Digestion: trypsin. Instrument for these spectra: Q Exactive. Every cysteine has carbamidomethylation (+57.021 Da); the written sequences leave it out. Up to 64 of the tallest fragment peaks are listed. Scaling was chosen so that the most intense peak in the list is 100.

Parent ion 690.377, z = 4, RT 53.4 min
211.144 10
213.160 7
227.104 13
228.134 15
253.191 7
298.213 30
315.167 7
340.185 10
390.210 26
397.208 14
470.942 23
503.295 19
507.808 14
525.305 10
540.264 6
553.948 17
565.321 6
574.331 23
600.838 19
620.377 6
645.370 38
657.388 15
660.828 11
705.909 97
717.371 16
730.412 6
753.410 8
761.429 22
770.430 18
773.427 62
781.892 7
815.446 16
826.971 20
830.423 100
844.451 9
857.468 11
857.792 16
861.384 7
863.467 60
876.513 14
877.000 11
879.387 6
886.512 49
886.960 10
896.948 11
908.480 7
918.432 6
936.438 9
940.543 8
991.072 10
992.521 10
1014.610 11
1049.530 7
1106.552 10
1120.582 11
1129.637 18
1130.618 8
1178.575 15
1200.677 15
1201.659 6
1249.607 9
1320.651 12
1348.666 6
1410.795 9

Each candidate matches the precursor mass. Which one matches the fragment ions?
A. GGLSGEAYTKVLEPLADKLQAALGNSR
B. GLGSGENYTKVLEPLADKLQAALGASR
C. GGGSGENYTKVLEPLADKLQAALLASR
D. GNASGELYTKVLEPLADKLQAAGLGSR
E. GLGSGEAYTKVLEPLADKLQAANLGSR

Answer: B (GLGSGENYTKVLEPLADKLQAALGASR).

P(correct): 99%
Assigned peaks:
| m/z | ion |
|---|---|
| 390.21 | y4 |
| 503.30 | y5 |
| 574.33 | y6 |
| 645.37 | y7 |
| 773.43 | y8 |
| 886.51 | y9 |
| 1014.61 | y10 |
| 507.81 | y10²⁺ |
| 1129.64 | y11 |
| 565.32 | y11²⁺ |
| 1200.68 | y12 |
| 600.84 | y12²⁺ |
| 657.39 | y13²⁺ |
| 1410.80 | y14 |
| 705.91 | y14²⁺ |
| 470.94 | y14³⁺ |
| 770.43 | y15²⁺ |
| 826.97 | y16²⁺ |
| 876.51 | y17²⁺ |
| 991.07 | y19²⁺ |
| 815.45 | y23³⁺ |
| 844.45 | y24³⁺ |
| 863.47 | y25³⁺ |
| 228.13 | b3 |
| 315.17 | b4 |
| 879.39 | b9 |
| 1106.55 | b11 |
| 1348.67 | b13 |
| 761.43 | y15-H2O²⁺ |
| 861.38 | b9-H2O |
| 211.14 | internal PL |
| 213.16 | internal VL |
| 227.10 | internal EP |
| 340.19 | internal LEP |
| 397.21 | internal PLAD |
| 525.31 | internal PLADK |